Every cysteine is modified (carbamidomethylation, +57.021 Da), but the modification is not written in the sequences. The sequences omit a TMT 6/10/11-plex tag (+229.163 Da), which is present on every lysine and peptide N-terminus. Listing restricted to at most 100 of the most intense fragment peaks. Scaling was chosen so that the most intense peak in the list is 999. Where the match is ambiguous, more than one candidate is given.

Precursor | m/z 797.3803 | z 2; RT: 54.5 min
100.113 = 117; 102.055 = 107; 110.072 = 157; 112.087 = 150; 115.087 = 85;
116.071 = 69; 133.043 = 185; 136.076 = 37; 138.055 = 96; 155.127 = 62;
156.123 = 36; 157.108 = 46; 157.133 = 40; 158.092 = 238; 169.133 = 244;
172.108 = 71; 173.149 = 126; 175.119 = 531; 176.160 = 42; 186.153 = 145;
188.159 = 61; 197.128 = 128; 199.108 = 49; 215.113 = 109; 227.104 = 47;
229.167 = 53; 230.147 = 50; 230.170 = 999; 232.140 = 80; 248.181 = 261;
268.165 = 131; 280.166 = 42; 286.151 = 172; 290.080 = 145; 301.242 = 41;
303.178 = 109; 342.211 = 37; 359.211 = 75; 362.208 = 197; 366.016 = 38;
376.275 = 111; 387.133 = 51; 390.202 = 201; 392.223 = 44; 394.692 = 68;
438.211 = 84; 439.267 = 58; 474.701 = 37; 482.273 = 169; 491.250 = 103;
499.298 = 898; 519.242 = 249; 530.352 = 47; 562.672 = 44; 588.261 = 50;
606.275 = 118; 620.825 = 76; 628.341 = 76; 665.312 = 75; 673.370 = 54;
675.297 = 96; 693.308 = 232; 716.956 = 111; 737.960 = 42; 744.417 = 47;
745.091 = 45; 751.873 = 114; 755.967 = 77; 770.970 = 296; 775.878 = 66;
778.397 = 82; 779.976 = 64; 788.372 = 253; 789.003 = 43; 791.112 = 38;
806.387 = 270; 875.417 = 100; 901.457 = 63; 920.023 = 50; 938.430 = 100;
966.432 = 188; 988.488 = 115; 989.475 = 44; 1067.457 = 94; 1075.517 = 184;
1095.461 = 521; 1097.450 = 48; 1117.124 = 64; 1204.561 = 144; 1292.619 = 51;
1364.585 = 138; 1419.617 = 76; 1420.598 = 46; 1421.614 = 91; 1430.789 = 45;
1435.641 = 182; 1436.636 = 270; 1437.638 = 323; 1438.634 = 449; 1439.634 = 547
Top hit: CESSLCEPVAGR
Confidence: very high, 99%
Competing matches: n/a
Share of listed intensity explained: 51% | Backbone bonds with an ion: 10 of 11 | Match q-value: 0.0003 | Stretches of unproven order: P8-V9
Peak assignments: 230.170 (whole tag); 499.298 (y5); 175.119 (y1); 1095.461 (b7); 806.387 (b5); 788.372 (y7); 519.242 (b2); 158.092 (y1-NH3); 693.308 (b4); 390.202 (b1); 362.208 (a1); 133.043 (imm C(cam)); 1075.517 (y10); 286.151 (y3-NH3); 482.273 (y5-NH3); 112.087 (imm R-NH3); 1204.561 (y11); 268.165 (internal PVA); 606.275 (b3); 988.488 (y9); 215.113 (y2-NH3); 303.178 (y3); 102.055 (imm E); 491.250 (a2); 675.297 (b4-H2O); 778.397 (a5); 232.140 (y2); 628.341 (y6); 665.312 (a4); 394.692 (y7++); 901.457 (y8); 387.133 (internal CEP); 588.261 (b3-H2O); 157.108 (y1-H2O)

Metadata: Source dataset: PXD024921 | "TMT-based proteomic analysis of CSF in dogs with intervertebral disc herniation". Origin (species): Canis lupus familiaris. Experimental condition: material: cerebrospinal fluid; multiplexed groups: intervertebral disc herniation and healthy control, with pooled internal standard. Proteolysis was carried out with trypsin. Spectra were acquired on Q Exactive Plus.